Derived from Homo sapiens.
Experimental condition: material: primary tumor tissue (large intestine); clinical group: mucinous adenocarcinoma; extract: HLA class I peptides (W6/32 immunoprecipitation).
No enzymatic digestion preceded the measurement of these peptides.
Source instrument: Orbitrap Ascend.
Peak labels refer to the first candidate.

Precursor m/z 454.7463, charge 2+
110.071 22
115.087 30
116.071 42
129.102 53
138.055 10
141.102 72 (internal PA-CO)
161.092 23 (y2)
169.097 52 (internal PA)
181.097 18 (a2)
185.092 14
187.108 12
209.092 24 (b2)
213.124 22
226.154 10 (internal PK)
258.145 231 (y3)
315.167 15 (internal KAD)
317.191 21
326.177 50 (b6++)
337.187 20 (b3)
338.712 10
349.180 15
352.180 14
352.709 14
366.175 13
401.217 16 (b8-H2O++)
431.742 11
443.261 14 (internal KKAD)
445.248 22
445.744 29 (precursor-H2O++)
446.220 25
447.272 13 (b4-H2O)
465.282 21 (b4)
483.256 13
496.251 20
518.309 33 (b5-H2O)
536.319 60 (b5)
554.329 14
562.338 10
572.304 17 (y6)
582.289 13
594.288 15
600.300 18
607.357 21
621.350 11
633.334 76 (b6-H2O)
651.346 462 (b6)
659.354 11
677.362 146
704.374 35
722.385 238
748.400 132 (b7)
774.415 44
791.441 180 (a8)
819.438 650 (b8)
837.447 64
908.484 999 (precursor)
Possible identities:
  [Gln->pyro-Glu]-QPKKADPAA	firm
Precursor mass error: +1.9 ppm
Share of listed intensity explained: 76%
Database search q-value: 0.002
Residues whose order the peaks leave open: Q1-P2